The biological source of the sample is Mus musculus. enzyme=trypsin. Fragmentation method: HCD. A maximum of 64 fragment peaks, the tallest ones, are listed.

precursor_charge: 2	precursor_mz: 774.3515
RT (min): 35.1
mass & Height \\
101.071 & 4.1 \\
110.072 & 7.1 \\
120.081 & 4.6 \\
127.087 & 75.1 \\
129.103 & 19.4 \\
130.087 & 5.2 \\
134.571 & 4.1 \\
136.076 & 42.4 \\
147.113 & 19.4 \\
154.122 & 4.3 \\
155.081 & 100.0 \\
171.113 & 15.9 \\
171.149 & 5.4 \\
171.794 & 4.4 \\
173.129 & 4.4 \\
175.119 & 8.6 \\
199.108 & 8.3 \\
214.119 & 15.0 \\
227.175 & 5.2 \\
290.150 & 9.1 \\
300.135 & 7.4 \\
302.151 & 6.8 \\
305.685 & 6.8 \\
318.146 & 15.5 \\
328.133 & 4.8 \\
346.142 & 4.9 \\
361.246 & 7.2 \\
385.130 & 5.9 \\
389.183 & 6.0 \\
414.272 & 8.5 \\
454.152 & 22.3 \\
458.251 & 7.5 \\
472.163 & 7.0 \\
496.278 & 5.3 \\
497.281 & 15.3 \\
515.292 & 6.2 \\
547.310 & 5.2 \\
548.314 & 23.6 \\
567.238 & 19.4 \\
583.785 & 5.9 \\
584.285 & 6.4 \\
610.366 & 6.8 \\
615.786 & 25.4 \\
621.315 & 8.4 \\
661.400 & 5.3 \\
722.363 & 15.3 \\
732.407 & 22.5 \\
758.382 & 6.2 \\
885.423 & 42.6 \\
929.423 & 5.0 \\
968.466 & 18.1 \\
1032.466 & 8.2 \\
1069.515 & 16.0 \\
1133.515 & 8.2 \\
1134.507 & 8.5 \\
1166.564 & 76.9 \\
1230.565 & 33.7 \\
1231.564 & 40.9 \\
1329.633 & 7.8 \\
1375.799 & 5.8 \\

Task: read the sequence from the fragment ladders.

A precursor at m/z 774.3515 with charge 2+ means a neutral mass of 1546.688 Da.

y series, reading in from the C-terminus, initial value water plus a proton (19.018):
y2 302.151: +283.133 = a gap that may be P + W (this step gives no order)
y3 458.251: +156.100 = R
y4 621.315: +163.064 = Y
y5 722.363: +101.048 = T
y6 885.423: +163.060 = Y
y7 1032.466: +147.043 = M(+15.99)
y8 1133.515: +101.049 = T
y9 1230.565: +97.050 = P
Last y ion to whole peptide (MH+): 317.13 = a gap that may be M + W (this step gives no order)

b series | from N-terminus | start H+ (1.007):
b2 155.081: +154.074 = a gap that may be G + P (this step gives no order)
b3 318.146: +163.065 = Y

From these steps alone: (154.074 Da)YPTM(ox)YTYR(283.133 Da).

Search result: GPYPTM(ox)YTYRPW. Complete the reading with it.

The gap of 154.074 is GP, calculated 154.074.
The gap of 283.133 is PW, calculated 283.132.
Peptide mass: 1546.691 Da (calculated).

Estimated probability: 99%
Marked peaks:
- 127.09: a(2)
- 136.08: Imm-Y
- 155.08: b(2)
- 171.11: int. PT-CO
- 199.11: int. PT
- 290.15: a(3)
- 300.14: b(3)-H2O
- 302.15: y(2)
- 318.15: b(3)
- 328.13: int. PTM(ox)-H2O
- 346.14: int. PTM(ox)
- 458.25: y(3)
- 583.79: y(9)-CH4SO++
- 584.29: int. YTYR
- 615.79: y(9)++
- 621.32: y(4)
- 722.36: y(5)
- 885.42: y(6)
- 968.47: y(7)-CH4SO
- 1032.47: y(7)
- 1069.52: y(8)-CH4SO
- 1133.52: y(8)
- 1166.56: y(9)-CH4SO
- 1230.57: y(9)
- 1231.56: y(9) M+1
- 1329.63: y(10)-CH4SO